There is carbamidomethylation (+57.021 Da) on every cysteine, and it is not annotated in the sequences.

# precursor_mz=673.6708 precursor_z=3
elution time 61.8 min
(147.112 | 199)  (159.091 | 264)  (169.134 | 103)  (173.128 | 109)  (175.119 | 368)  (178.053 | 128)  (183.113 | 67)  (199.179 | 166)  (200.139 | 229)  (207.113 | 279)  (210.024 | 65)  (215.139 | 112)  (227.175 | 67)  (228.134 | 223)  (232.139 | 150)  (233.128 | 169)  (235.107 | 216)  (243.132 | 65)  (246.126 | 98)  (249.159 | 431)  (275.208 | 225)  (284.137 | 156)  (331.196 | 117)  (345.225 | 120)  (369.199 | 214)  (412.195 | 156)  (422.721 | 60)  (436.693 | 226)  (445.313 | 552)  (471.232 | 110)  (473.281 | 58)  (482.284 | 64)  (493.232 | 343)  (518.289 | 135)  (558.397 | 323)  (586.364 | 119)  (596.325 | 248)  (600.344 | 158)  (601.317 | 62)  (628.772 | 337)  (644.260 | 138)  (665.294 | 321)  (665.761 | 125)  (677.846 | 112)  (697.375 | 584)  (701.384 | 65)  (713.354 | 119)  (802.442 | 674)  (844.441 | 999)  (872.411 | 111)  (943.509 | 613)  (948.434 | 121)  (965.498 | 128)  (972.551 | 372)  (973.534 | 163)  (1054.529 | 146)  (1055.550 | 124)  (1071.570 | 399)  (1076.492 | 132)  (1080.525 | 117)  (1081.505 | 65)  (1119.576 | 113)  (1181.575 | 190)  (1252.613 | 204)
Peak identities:
159.091 imm W
175.119 y1
183.113 b2-NH3
200.139 b2
232.139 y2
233.128 y4-NH3 2+
369.199 y3
412.195 int. PWQ
422.721 y7 2+
482.284 y4
596.325 y5
677.846 y11 2+
697.375 y6
844.441 y7
943.509 y8
948.434 b8
1054.529 y9-NH3
1071.570 y9
1076.492 b9
Top candidate: AKM[Oxidation]GNFPWQVFTNIHGR, 99%
Explained intensity: 38%
Cleavages seen: 11 of 16
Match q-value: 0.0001
Protein: Complement C1r subcomponent (C1R, P00736)
Residues: 470-486
Precursor neutral mass: 2017.991 Da

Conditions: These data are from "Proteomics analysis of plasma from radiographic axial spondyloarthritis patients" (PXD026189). organism=Homo sapiens. Experimental condition: material: depleted plasma; treatment: adalimumab; clinical group: axial spondyloarthritis, non-responder. Protease for the digest: trypsin. The spectra were recorded on Q Exactive HF.